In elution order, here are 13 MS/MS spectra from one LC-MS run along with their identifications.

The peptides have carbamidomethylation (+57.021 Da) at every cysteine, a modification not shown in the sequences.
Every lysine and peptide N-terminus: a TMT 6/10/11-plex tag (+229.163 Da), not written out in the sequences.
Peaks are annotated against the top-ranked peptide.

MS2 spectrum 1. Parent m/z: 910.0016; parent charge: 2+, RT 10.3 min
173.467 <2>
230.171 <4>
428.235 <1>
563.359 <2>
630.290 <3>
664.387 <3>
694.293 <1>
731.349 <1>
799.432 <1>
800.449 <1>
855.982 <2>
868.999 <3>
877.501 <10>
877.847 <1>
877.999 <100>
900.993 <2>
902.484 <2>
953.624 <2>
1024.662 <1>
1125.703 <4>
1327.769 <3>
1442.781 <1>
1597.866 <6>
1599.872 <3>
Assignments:
y4+: 953.62
y5+: 1024.66
y6+: 1125.70
y6++: 563.36
y8+: 1327.77
y8++: 664.39
y9+: 1442.78
b4+: 694.29
b2-CH4SO+: 428.24
b5-CH4SO+: 731.35
precursor-CH4SO++: 878.00
precursor-H2O++: 900.99
tag ion: 230.17
Best candidate: M[+15.9949]DSDTAGYKK
Chance of being right: 90%

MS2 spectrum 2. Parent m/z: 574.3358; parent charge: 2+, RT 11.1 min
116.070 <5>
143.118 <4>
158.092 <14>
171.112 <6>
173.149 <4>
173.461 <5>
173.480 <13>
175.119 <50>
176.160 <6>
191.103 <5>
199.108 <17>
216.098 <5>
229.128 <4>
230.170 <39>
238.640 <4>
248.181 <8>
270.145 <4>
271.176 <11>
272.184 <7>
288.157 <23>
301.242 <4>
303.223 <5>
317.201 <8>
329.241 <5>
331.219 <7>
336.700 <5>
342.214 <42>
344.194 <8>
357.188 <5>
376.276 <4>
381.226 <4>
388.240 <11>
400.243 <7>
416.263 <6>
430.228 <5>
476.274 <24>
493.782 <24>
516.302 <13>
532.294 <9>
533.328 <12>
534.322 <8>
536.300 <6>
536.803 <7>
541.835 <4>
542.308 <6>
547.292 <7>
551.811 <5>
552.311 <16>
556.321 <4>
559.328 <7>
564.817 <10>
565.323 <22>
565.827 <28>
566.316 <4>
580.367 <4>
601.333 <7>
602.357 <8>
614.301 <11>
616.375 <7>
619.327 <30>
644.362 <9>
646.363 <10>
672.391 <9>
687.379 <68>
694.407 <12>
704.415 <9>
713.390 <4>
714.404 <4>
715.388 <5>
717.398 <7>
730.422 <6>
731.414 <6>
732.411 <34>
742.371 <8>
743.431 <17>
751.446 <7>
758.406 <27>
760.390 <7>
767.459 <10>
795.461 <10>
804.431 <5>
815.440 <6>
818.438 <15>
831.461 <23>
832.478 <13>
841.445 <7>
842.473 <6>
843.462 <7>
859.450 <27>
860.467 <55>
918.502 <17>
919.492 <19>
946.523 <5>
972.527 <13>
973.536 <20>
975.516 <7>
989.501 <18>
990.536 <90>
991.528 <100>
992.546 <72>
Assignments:
y1+: 175.12
y3+: 416.26
y5+: 616.38
y6+: 730.42
y7+: 831.46
b1+: 317.20
b3+: 532.29
b4+: 619.33
b5+: 732.41
b6+: 860.47
y1-NH3+: 158.09
y2-NH3+: 271.18
y6-NH3+: 713.39
b2-H2O+: 400.24
b5-H2O+: 714.40
b5-NH3+: 715.39
a5+: 704.42
a6+: 832.48
precursor-H2O++: 565.32
precursor-NH3++: 565.83
tag ion: 230.17
Best candidate: STNSIQIR
Chance of being right: 99%
Likely co-fragmented peptide: TSEVASGLR, 2+, precursor 574.83. Ions: b3+ 547.29, b4+ 646.36, b5+ 717.40, b6+ 804.43, y8+ 818.44

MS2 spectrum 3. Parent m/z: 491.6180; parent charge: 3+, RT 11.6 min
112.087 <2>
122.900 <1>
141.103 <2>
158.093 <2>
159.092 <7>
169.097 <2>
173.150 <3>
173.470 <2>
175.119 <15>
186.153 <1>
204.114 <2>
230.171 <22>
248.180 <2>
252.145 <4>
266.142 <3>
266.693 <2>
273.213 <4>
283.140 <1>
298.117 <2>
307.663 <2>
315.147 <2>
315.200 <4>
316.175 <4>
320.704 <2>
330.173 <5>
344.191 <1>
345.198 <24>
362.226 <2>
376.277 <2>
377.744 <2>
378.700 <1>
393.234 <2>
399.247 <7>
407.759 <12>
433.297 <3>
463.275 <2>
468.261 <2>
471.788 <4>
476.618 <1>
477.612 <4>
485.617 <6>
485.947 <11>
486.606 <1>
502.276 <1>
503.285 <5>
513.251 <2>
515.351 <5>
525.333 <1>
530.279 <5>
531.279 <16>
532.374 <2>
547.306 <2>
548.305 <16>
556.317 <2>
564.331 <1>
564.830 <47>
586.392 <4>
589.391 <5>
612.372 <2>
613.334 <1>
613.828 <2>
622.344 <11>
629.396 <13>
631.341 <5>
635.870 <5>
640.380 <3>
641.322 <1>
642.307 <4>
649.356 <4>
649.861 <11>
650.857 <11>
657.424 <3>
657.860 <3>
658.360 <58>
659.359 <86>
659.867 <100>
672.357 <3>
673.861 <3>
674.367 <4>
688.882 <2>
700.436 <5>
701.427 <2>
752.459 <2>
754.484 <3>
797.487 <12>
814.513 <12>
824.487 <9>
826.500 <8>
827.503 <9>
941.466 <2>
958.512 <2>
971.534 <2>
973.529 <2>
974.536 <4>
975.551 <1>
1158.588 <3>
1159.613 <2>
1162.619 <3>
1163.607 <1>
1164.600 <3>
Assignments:
y1+: 175.12
y2+: 532.37
y2++: 266.69
y5+: 814.51
y5++: 407.76
y6++: 471.79
y7++: 564.83
b1+: 345.20
b2+: 531.28
b6+: 941.47
b7++: 649.86
y1-NH3+: 158.09
y2-NH3+: 515.35
y3-NH3+: 629.40
y3-NH3++: 315.20
y4-NH3+: 700.44
y5-NH3+: 797.49
y5-NH3++: 399.25
y6-NH3++: 463.28
y7-NH3++: 556.32
b3-H2O+: 641.32
b3-NH3+: 642.31
a2+: 503.29
a3+: 631.34
precursor-H2O+++: 485.62
precursor-NH3+++: 485.95
PAN internal: 283.14
R-NH3 immonium: 112.09
W immonium: 159.09
tag ion: 230.17
Best candidate: DWQPANKR
Chance of being right: 98%

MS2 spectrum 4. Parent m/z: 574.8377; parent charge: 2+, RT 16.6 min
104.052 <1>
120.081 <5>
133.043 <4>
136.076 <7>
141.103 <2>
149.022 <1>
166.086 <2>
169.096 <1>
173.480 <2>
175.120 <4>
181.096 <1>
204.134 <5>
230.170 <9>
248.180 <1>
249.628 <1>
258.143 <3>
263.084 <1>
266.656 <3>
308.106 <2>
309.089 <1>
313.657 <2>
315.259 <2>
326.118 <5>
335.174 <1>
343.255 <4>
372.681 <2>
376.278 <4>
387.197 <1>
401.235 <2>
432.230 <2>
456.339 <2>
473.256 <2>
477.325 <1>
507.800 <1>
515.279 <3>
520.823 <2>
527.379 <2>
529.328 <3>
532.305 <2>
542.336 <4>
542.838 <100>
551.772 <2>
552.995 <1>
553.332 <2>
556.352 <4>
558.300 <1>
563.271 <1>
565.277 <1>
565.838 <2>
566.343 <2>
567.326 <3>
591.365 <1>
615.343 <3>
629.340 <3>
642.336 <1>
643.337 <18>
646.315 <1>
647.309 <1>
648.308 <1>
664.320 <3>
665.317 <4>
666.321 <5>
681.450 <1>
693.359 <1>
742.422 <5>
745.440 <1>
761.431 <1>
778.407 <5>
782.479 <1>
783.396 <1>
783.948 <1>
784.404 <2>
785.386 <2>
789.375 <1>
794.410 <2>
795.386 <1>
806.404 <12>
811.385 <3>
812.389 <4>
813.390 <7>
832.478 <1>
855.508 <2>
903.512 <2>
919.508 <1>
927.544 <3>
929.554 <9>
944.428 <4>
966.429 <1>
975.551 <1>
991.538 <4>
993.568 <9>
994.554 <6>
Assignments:
y1+: 175.12
y8+: 806.40
b1+: 343.26
b2+: 456.34
b3+: 527.38
b5+: 745.44
y4-NH3+: 387.20
y6-CH4SO+: 558.30
y7-CH4SO+: 629.34
y8-CH4SO+: 742.42
b5-CH4SO+: 681.45
a1+: 315.26
precursor-CH4SO++: 542.84
precursor-H2O++: 565.84
M immonium: 104.05
tag ion: 230.17
precursor-H2O++ isotope: 566.34
Best candidate: LLAM[+15.9949]ATAGR
Chance of being right: 90%

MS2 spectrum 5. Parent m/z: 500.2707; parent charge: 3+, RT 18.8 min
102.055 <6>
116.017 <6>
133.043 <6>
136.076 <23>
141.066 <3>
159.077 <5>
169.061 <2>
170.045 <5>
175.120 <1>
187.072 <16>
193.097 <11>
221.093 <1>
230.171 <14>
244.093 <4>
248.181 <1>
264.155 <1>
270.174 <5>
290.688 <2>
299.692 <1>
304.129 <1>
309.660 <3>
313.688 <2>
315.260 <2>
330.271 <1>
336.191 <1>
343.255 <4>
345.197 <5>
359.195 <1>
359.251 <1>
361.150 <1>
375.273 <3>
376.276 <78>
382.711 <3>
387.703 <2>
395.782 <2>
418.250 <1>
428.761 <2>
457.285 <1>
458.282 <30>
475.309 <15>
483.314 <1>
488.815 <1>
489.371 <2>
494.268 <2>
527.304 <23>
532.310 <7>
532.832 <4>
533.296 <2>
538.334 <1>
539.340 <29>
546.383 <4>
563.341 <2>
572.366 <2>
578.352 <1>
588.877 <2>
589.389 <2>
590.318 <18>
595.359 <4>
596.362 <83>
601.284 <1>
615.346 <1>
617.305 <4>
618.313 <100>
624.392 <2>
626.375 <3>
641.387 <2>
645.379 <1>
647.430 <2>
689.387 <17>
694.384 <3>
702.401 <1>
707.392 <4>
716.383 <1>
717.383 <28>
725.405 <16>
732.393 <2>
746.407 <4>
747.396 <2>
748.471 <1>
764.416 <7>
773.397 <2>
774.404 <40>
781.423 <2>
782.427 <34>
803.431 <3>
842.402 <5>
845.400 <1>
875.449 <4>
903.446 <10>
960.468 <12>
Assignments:
y1+: 376.28
y2+: 539.34
y2++: 270.17
y3+: 596.36
y4+: 725.41
y5+: 782.43
b1+: 343.26
b2+: 458.28
b3+: 618.31
b4+: 717.38
b5+: 774.40
b6+: 903.45
b7+: 960.47
y1-NH3+: 359.25
y3-H2O+: 578.35
y4-H2O+: 707.39
y5-H2O+: 764.42
y5-H2O++: 382.71
a1+: 315.26
a3+: 590.32
a4+: 689.39
a5+: 746.41
a6+: 875.45
precursor-H2O+++: 494.27
GE-CO internal: 159.08
GE-H2O internal: 169.06
GE internal: 187.07
GY-CO internal: 193.10
GY internal: 221.09
GEG internal: 244.09
E immonium: 102.06
C(cam) immonium: 133.04
Y immonium: 136.08
tag ion: 230.17
Best candidate: LDCVGEGYK
Chance of being right: 99%

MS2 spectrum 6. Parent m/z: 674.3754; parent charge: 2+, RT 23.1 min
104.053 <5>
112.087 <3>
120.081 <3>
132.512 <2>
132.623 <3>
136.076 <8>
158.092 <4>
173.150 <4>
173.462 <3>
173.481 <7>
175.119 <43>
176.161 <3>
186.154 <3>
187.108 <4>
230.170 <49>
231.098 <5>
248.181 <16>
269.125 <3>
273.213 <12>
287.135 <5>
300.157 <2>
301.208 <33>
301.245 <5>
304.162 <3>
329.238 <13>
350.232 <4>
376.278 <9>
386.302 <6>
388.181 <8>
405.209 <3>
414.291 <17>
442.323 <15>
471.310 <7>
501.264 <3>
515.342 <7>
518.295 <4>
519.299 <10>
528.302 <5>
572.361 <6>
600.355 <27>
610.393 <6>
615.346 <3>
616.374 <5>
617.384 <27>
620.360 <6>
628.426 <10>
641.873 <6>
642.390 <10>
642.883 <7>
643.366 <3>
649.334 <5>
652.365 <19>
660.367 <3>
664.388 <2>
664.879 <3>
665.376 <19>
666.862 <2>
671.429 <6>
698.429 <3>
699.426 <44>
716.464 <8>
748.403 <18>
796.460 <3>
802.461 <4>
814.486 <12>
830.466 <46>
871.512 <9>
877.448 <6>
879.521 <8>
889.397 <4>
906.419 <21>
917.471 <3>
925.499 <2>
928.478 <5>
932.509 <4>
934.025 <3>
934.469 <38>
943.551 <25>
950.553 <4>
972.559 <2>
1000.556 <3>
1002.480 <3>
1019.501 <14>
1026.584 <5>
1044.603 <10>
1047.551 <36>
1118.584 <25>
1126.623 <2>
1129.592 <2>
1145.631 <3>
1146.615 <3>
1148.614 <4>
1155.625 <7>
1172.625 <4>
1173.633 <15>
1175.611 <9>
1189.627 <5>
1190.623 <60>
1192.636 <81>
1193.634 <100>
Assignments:
y1+: 175.12
y2+: 304.16
y3+: 405.21
y4+: 518.30
y5+: 649.33
y6+: 748.40
y7+: 877.45
y8+: 934.47
y9+: 1047.55
b1+: 301.21
b2+: 414.29
b3+: 471.31
b4+: 600.36
b5+: 699.43
b6+: 830.47
b7+: 943.55
b8+: 1044.60
b9+: 1173.63
y1-NH3+: 158.09
y2-NH3+: 287.14
y3-NH3+: 388.18
y4-NH3+: 501.26
b8-H2O+: 1026.58
b9-H2O+: 1155.63
a1+: 273.21
a2+: 386.30
a4+: 572.36
a5+: 671.43
precursor-H2O++: 665.38
IGE internal: 300.16
M immonium: 104.05
R-NH3 immonium: 112.09
tag ion: 230.17
Best candidate: AIGEVMLTER
Chance of being right: 90%

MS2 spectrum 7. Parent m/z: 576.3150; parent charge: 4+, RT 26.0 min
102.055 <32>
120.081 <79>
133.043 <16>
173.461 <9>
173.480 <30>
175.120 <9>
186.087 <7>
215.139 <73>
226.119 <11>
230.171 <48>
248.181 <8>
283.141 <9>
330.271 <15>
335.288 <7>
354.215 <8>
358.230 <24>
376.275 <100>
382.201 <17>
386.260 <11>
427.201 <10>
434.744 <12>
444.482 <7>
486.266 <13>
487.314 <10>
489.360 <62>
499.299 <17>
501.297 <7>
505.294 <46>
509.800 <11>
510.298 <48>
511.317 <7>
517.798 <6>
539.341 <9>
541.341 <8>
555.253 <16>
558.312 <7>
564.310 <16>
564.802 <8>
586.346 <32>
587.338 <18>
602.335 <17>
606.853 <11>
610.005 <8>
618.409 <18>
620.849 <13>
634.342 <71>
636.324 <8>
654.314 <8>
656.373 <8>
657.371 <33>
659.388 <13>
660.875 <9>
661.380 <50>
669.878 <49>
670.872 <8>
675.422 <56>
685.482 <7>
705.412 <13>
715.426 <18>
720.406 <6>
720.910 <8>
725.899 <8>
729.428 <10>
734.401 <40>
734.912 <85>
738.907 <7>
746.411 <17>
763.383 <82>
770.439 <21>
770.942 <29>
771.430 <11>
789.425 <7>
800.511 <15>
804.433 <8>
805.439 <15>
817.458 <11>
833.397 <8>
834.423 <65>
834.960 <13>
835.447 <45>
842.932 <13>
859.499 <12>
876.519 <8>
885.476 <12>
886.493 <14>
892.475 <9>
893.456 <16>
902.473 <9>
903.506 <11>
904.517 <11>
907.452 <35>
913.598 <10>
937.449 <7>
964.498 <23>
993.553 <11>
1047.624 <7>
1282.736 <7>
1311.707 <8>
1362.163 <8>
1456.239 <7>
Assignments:
y1+: 376.28
y2+: 489.36
y3+: 618.41
y4+: 675.42
y5+: 835.45
y6+: 964.50
y7++: 661.38
y8++: 734.91
y9++: 770.44
y10++: 834.96
b2+: 358.23
b3+: 505.29
b4+: 634.34
b5+: 763.38
b6+: 834.42
b8++: 669.88
b9++: 734.40
b11++: 842.93
b12++: 907.45
y5-H2O+: 817.46
y8-H2O++: 725.90
b8-H2O++: 660.88
EAFK internal: 705.41
E immonium: 102.06
F immonium: 120.08
C(cam) immonium: 133.04
tag ion: 230.17
y9++ isotope: 770.94
Best candidate: GAFEEAFKECGEIK
Chance of being right: 99%

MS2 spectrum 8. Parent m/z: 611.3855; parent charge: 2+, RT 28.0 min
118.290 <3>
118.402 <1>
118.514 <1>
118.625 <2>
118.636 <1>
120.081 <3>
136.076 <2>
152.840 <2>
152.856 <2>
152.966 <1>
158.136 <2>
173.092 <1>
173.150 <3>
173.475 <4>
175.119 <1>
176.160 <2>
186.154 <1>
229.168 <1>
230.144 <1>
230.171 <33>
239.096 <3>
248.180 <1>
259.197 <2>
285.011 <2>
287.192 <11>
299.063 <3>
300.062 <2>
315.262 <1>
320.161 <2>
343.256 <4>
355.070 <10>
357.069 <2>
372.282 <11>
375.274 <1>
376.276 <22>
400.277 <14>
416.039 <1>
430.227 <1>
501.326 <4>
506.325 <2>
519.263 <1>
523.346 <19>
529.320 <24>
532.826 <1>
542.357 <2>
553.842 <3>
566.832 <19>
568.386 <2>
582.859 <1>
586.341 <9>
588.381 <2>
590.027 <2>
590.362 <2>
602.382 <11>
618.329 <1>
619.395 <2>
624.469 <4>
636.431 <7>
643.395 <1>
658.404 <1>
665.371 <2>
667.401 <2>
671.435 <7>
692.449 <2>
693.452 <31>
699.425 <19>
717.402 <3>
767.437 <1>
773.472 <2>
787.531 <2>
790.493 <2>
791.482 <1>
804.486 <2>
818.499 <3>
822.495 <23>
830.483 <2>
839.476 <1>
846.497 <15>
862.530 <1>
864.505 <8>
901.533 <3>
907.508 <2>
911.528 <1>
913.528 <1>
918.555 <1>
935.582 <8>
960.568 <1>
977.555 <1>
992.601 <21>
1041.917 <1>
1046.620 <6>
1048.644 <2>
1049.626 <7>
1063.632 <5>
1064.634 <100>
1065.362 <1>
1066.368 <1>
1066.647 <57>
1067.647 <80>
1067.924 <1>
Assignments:
y1+: 376.28
y2+: 523.35
y3+: 636.43
y4+: 693.45
y5+: 822.50
y6+: 935.58
b1+: 287.19
b2+: 400.28
b3+: 529.32
b4+: 586.34
b5+: 699.43
b6+: 846.50
y5-H2O+: 804.49
y6-NH3+: 918.56
a1+: 259.20
a2+: 372.28
a3+: 501.33
a5+: 671.44
a6+: 818.50
precursor-H2O++: 602.38
F immonium: 120.08
tag ion: 230.17
Best candidate: GIEGLFK
Chance of being right: 99%

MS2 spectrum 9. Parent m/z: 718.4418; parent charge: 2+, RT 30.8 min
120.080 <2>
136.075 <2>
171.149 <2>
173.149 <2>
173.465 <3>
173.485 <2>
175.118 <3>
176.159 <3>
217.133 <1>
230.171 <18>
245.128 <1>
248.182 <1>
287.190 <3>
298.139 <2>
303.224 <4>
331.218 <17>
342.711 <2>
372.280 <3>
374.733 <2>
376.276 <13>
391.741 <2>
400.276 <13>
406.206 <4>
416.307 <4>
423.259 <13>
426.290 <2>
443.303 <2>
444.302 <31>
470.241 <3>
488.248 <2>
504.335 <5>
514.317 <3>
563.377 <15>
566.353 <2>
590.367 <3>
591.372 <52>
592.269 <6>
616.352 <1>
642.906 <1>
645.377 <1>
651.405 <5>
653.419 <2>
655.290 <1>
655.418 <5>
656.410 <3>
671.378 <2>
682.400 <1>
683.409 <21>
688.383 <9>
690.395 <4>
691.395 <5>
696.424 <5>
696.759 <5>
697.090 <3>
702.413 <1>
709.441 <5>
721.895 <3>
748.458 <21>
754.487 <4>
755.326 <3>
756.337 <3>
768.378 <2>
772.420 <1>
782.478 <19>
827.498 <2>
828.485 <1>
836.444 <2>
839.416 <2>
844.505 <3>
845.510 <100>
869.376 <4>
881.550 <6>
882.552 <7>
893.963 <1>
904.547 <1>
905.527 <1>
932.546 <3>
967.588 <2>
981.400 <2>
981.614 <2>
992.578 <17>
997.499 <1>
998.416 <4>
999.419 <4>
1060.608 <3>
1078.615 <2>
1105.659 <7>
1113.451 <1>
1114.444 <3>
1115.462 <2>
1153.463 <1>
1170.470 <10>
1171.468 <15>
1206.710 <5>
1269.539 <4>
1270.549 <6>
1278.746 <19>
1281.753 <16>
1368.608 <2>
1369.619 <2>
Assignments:
y1+: 376.28
y2+: 504.34
y3+: 651.41
y4+: 748.46
y4++: 374.73
y5+: 845.51
y5++: 423.26
y6+: 992.58
y7+: 1105.66
b1+: 331.22
b2+: 444.30
b3+: 591.37
b6+: 932.55
b7+: 1060.61
y5-NH3+: 828.49
b2-H2O+: 426.29
a1+: 303.22
a2+: 416.31
a3+: 563.38
a6+: 904.55
precursor-H2O++: 709.44
FP-CO internal: 217.13
FP internal: 245.13
PPFQ internal: 470.24
F immonium: 120.08
tag ion: 230.17
Best candidate: TLFPPFQK
Chance of being right: 99%

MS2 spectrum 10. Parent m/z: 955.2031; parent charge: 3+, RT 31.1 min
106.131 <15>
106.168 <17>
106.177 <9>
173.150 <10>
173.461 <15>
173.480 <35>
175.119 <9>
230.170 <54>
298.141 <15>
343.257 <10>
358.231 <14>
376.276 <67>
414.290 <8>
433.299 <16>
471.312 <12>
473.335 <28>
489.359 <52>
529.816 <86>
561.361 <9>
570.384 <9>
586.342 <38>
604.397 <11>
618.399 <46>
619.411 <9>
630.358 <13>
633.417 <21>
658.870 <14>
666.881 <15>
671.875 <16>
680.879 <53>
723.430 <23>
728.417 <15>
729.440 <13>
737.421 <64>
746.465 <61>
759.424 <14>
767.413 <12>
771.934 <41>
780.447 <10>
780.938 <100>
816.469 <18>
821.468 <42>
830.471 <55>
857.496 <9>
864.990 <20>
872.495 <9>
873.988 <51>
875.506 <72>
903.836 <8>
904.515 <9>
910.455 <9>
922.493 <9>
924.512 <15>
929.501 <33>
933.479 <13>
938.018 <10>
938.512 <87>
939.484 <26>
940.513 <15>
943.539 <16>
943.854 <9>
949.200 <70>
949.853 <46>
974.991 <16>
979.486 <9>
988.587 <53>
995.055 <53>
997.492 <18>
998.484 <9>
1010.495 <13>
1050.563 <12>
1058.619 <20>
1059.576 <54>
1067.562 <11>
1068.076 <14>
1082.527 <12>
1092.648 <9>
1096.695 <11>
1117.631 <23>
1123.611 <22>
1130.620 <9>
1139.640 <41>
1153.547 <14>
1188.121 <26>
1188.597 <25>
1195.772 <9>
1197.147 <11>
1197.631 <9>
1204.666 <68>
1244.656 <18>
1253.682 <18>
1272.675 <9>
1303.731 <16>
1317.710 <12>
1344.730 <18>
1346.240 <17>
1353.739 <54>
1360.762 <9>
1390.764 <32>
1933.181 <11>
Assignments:
y1+: 376.28
y2+: 489.36
y3+: 618.40
y4+: 746.47
y5+: 875.51
y6+: 988.59
y7+: 1117.63
y8+: 1204.67
y9+: 1303.73
y10+: 1390.76
y17++: 1139.64
y18++: 1197.15
y19++: 1253.68
b1+: 358.23
b2+: 471.31
b3+: 586.34
b5+: 1058.62
b5++: 529.82
b8++: 630.36
b9+: 1360.76
b9++: 680.88
b10++: 737.42
b11++: 780.94
b12++: 830.47
b13++: 873.99
b14++: 938.51
b15++: 995.06
b16++: 1059.58
b17++: 1123.61
b18++: 1188.12
b19++: 1244.66
y4-NH3+: 729.44
y5-H2O+: 857.50
y17-H2O++: 1130.62
b9-H2O++: 671.88
b10-H2O++: 728.42
b11-H2O++: 771.93
b12-H2O++: 821.47
b13-H2O++: 864.99
b14-H2O++: 929.50
b16-H2O++: 1050.56
precursor-H2O+++: 949.20
tag ion: 230.17
Best candidate: QIDKDGSGTISVSELEQELK
Chance of being right: 99%

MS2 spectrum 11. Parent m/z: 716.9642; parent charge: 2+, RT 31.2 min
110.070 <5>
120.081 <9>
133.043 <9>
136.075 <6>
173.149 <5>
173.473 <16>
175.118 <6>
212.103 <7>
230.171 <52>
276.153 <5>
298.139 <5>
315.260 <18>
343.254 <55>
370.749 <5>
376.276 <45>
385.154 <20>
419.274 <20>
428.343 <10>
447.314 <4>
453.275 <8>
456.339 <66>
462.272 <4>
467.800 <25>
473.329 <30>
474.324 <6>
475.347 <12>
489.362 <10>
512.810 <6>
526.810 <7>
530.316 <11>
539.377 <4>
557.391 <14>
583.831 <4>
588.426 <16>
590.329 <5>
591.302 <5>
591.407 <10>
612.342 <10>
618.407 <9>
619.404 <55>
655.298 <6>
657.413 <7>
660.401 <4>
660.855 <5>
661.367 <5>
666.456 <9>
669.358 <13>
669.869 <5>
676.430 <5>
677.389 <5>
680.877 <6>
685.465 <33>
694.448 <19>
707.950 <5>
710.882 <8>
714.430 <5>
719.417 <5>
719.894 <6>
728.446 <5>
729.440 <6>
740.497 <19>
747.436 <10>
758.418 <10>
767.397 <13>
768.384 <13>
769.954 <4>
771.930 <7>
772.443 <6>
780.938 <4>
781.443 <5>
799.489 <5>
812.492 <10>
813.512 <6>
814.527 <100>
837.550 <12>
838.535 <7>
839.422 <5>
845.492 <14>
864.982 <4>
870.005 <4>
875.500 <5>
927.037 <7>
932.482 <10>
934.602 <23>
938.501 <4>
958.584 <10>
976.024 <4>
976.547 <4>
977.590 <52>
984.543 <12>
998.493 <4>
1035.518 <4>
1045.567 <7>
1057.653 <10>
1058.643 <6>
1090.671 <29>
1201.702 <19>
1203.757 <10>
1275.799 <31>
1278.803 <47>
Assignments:
y1+: 376.28
y2+: 475.35
y3+: 588.43
y5+: 814.53
y6+: 977.59
y7+: 1090.67
b1+: 343.25
b2+: 456.34
b3+: 619.40
b5+: 845.49
b6+: 958.58
b7+: 1057.65
a1+: 315.26
a2+: 428.34
a3+: 591.41
Y immonium: 136.08
tag ion: 230.17
Best candidate: LIYPELVK
Chance of being right: 99%

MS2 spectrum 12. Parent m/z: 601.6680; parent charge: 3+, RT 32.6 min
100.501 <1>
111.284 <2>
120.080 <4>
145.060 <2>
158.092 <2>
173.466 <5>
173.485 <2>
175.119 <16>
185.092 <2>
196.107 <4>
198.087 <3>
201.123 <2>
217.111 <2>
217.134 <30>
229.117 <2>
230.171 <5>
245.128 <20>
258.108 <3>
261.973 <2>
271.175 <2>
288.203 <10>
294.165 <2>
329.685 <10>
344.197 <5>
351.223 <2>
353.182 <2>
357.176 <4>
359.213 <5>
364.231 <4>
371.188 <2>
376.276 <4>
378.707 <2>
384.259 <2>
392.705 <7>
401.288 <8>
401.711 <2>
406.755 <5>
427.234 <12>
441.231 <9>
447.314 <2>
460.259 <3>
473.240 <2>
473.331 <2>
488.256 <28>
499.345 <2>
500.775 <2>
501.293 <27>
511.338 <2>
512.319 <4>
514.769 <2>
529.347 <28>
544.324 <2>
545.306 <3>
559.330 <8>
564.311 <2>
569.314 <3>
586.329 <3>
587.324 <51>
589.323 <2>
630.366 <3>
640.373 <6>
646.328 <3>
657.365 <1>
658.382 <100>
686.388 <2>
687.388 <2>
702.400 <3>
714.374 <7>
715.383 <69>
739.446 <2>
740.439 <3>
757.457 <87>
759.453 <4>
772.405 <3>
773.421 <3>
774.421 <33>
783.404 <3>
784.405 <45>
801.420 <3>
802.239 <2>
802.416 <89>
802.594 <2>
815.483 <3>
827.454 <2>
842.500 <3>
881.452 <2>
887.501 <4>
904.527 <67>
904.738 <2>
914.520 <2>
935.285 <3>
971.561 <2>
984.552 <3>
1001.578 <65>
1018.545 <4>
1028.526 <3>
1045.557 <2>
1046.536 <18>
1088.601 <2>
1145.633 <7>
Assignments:
y1+: 175.12
y2+: 288.20
y3+: 401.29
y4+: 529.35
y5+: 658.38
y6+: 757.46
y7+: 904.53
y8+: 1001.58
y8++: 501.29
y9+: 1088.60
y10+: 1145.63
b1+: 359.21
b2+: 488.26
b3+: 587.32
b5+: 715.38
b6+: 802.42
b8+: 1046.54
y1-NH3+: 158.09
y2-NH3+: 271.18
y3-NH3+: 384.26
y4-H2O+: 511.34
y4-NH3+: 512.32
y5-H2O+: 640.37
y6-H2O+: 739.45
y7-NH3+: 887.50
y8-NH3+: 984.55
y10-H2O++: 564.31
y13-NH3++: 714.37
b3-H2O+: 569.31
b6-H2O+: 784.41
b7-H2O+: 881.45
b8-H2O+: 1028.53
a2+: 460.26
a3+: 559.33
a5+: 687.39
a6+: 774.42
a8+: 1018.55
GS internal: 145.06
SP internal: 185.09
EV-CO internal: 201.12
PF-CO internal: 217.13
EV internal: 229.12
PF internal: 245.13
EQ internal: 258.11
PFV internal: 344.20
VEQ internal: 357.18
PFVE internal: 473.24
F immonium: 120.08
tag ion: 230.17
Best candidate: EEVAGSPFVEQLLR
Chance of being right: 99%

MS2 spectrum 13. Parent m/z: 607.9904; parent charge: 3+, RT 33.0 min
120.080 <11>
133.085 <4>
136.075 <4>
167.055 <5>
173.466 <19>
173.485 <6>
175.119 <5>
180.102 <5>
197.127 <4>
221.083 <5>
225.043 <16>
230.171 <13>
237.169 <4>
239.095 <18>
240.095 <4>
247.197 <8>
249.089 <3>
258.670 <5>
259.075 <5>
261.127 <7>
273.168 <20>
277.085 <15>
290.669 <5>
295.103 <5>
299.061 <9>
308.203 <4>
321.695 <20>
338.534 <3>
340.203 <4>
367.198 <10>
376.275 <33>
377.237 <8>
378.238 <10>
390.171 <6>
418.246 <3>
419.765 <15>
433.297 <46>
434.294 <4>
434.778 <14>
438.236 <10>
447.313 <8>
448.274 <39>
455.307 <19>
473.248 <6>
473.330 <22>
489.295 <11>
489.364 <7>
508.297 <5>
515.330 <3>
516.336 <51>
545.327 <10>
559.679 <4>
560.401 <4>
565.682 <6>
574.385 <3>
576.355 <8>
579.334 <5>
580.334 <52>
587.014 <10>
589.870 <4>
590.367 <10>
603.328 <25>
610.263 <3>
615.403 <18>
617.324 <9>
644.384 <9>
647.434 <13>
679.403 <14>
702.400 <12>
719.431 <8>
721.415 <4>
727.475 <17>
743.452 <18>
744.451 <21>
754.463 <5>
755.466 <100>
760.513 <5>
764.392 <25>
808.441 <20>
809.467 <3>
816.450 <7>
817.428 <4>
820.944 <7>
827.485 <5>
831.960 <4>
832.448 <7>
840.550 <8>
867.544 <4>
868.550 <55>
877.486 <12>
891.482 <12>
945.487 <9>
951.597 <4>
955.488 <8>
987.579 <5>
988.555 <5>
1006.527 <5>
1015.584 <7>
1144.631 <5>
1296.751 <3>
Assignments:
y1+: 175.12
y5+: 617.32
y6+: 764.39
y7+: 877.49
y8+: 1006.53
b2+: 418.25
b3+: 489.30
b4+: 603.33
b5+: 702.40
b6+: 816.45
b7+: 945.49
F immonium: 120.08
tag ion: 230.17
Best candidate: TSANVNELFEEIAR
Chance of being right: 90%
Likely co-fragmented peptide: FAPPLLM[+15.9949]EVM[+15.9949]GK, 3+, precursor 608.35. Ions: y1+ 376.28, y2+ 433.30, b2+ 448.27, b3+ 545.33, y3+ 580.33, y4+ 679.40, b5+ 755.47, y5+ 808.44, b6+ 868.55, b7+ 1015.58, b8+ 1144.63

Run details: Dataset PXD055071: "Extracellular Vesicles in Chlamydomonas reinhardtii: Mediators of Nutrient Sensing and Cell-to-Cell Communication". The sample originates from Chlamydomonas reinhardtii. Cells grown in TAP or nitrogen-free TAP under continuous light at 25 °C; extracellular vesicles isolated from culture medium and proteins analysed by LC-MS/MS on an Orbitrap Fusion. Sample details: material: extracellular vesicles from culture medium. Digestion of the proteins employed trypsin. Instrument and fragmentation method: Orbitrap Fusion, HCD.